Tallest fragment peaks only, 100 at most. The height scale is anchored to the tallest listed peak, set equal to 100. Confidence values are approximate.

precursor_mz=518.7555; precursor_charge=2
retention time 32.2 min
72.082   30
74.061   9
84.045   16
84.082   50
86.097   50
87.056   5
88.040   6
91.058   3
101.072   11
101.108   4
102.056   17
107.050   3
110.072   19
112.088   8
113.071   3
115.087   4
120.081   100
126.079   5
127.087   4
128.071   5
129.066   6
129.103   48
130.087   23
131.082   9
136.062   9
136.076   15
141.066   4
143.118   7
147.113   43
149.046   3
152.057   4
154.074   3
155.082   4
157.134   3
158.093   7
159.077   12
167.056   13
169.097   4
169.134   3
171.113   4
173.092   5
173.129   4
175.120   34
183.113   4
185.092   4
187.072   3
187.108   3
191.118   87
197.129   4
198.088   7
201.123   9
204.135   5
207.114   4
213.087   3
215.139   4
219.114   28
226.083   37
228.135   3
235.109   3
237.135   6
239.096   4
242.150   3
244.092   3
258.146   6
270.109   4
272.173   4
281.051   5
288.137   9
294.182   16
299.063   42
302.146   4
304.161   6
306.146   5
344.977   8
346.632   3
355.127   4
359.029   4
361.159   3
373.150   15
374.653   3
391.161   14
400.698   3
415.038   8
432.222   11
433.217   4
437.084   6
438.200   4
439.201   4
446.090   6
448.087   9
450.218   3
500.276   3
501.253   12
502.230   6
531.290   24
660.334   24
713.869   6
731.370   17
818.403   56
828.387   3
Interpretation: AFSAEVQER
ID confidence: 0.99
Modified residues: none
Formula: C44H69N13O16
Calculated mass: 1035.4985 Da
Error: -2.0 ppm
Explained intensity: 41%
Backbone bonds with an ion: 7 of 8
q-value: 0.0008
Annotation: [(175.120, "y1"), (304.161, "y2"), (432.222, "y3"), (531.290, "y4"), (660.334, "y5"), (731.370, "y6"), (818.403, "y7"), (219.114, "b2"), (306.146, "b3"), (158.093, "y1-NH3"), (400.698, "y7-H2O²⁺"), (288.137, "b3-H2O"), (191.118, "a2"), (72.082, "V immonium"), (84.045, "E-H2O immonium"), (101.072, "Q immonium"), (102.056, "E immonium"), (112.088, "R-NH3 immonium"), (120.081, "F immonium")]

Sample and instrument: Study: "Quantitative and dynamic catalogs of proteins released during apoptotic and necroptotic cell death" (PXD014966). Sample source (organism): Homo sapiens. Sample details: time: 7 h; method: label-free. Proteins were subjected to digestion with trypsin. The method of fragmentation was HCD.